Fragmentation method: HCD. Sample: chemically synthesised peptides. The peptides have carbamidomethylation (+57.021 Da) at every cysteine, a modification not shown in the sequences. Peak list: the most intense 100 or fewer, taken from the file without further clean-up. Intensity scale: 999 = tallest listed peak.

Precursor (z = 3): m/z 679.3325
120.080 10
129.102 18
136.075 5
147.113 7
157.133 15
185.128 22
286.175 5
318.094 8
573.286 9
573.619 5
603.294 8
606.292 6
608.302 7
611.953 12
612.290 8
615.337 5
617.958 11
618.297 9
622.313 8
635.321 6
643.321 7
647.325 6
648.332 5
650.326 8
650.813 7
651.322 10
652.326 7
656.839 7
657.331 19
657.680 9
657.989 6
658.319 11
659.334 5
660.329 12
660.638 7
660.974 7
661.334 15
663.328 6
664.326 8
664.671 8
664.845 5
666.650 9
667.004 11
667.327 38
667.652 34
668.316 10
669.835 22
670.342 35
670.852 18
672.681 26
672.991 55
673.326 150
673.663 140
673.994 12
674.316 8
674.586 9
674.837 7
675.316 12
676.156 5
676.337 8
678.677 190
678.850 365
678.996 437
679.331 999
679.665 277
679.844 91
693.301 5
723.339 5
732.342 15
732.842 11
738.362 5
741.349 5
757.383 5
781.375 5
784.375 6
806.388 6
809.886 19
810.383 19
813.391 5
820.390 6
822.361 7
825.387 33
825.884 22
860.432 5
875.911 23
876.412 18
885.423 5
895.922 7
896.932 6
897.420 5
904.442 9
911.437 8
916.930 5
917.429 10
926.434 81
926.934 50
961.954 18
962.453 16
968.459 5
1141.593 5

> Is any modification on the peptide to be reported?
No reportable modification.

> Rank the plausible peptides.
LATTWEEAAKLESENESK (99%)

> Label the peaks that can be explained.
129.102 = y1-H2O, 147.113 = y1, 157.133 = a2, 185.128 = b2, 286.175 = b3, 617.958 = y16^3, 618.297 = y16^3 iso1, 673.326 = p-H2O^3, 673.663 = p-H2O^3 iso1, 673.994 = p-H2O^3 iso2, 679.331 = p^3, 679.665 = p^3 iso1, 693.301 = y6, 723.339 = y13-H2O^2, 732.342 = y13^2, 732.842 = y13^2 iso1, 825.387 = y14^2, 825.884 = y14^2 iso1, 875.911 = y15^2, 876.412 = y15^2 iso1, 917.429 = y8-H2O, 926.434 = y16^2, 926.934 = y16^2 iso1, 961.954 = y17^2, 962.453 = y17^2 iso1